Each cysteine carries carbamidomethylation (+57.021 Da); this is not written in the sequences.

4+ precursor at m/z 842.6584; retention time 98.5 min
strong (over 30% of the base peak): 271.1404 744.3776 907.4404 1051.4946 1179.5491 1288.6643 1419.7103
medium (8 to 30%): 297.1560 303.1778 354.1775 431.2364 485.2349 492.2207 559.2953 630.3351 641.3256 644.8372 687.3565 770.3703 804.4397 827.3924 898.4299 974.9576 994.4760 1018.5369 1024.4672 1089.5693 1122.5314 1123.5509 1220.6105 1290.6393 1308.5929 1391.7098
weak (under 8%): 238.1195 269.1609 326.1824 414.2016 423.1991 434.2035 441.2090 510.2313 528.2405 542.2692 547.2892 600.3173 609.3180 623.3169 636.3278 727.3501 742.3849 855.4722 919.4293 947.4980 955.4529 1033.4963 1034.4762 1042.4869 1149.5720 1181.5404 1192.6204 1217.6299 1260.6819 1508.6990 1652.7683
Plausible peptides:
#1 AQAYLTRPSASAAMPGAAGSSLEGAGSYGGAQQQR 0.99
Modified residues: none; Molecular formula: C140H223N45O50S; Error: +1.0 ppm; Backbone bonds with an ion: 21 of 34; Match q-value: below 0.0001; Organism: Leishmania tarentolae; Stretches of unproven order: A1-A3, T6-R7, P8-A12, P15-A18, G19-S20, S21-L22, Q34-R35
Explained peaks: b3 271.1404, internal PGAA 297.1560, y2 303.1778, internal PGAAG 354.1775, internal PSASA 414.2016, y3 431.2364, b4 434.2035, internal PGAAGS 441.2090, internal PSASAA 485.2349, y4-NH3 542.2692, b5 547.2892, y4 559.2953, b12-H2O 2+ 600.3173, b12 2+ 609.3180, y5 630.3351, b13-NH3 2+ 636.3278, b13 2+ 644.8372, y6 687.3565, y7-NH3 727.3501, y7 744.3776, b7 804.4397, y8 907.4404, y21 2+ 974.9576, y9 994.4760, y10-NH3 1034.4762, y10 1051.4946, y11 1122.5314, b24 2+ 1123.5509, y12 1179.5491, y26-H2O 2+ 1181.5404, b12 1217.6299, b13 1288.6643, y13 1308.5929, a14 1391.7098, b14 1419.7103, y15 1508.6990, y17 1652.7683

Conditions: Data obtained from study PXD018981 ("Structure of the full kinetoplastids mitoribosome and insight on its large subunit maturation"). Species listed for the study: Leishmania tarentolae and Trypanosoma cruzi cruzi. The enzyme used for digestion was trypsin. The instrument was Q Exactive.